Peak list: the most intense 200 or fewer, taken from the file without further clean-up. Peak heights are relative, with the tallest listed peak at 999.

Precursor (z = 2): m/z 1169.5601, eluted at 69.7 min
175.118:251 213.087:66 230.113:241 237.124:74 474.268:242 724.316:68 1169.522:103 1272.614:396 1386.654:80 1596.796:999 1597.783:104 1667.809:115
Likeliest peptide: TQNPETAPLNPAEGTDLDALDR
Certainty: 0.90
Other candidates: none in contention
Formula: C97H156N28O39
Calculated monoisotopic mass: 2337.1084 Da
Cleavages seen: 7 of 21
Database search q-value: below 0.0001
Peak labels:
y(1)	175.12
b(2)-NH3	213.09
b(2)	230.11
y(4)	474.27
b(7)-H2O	724.32
y(12)	1272.61
y(13)	1386.65
y(15)	1596.80
y(16)	1667.81

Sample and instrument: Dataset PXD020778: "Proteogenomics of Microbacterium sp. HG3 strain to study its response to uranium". Organism(s): Microbacterium sp. Experimental condition: strain: HG3. Protein cleavage by trypsin. Spectrometer: Q Exactive HF.